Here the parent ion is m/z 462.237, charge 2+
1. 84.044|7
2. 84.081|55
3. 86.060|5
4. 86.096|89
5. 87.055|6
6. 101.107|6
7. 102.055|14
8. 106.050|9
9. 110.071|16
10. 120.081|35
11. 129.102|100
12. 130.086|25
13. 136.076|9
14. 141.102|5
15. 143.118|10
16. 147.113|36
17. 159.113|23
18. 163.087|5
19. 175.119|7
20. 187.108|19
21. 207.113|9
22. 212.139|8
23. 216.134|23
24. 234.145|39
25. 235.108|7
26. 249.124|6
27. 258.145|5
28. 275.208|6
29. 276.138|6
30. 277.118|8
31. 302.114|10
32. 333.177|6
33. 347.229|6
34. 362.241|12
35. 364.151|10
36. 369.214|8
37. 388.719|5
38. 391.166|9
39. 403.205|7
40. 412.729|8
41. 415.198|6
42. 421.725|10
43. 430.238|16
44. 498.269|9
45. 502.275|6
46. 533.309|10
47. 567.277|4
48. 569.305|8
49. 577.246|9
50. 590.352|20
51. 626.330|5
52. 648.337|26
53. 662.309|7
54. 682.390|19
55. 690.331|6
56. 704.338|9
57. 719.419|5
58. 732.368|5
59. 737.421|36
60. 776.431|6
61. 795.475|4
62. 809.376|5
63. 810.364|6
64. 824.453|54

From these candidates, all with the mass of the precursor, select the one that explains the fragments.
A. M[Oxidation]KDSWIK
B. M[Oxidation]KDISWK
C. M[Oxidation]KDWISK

Candidate C.

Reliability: near certain, 99%
Matched peaks:
84.081 imm K-NH3
86.096 imm L/I
101.107 imm K
129.102 y1-H2O
130.086 y1-NH3
147.113 y1
212.139 b2-CH4SO
216.134 y2-H2O
234.145 y2
276.138 b2
347.229 y3
388.719 y6^2
391.166 b3
415.198 int DWI
430.238 precursor-CH4SO^2
533.309 y4
577.246 b4
626.330 b5-CH4SO
648.337 y5
690.331 b5
776.431 y6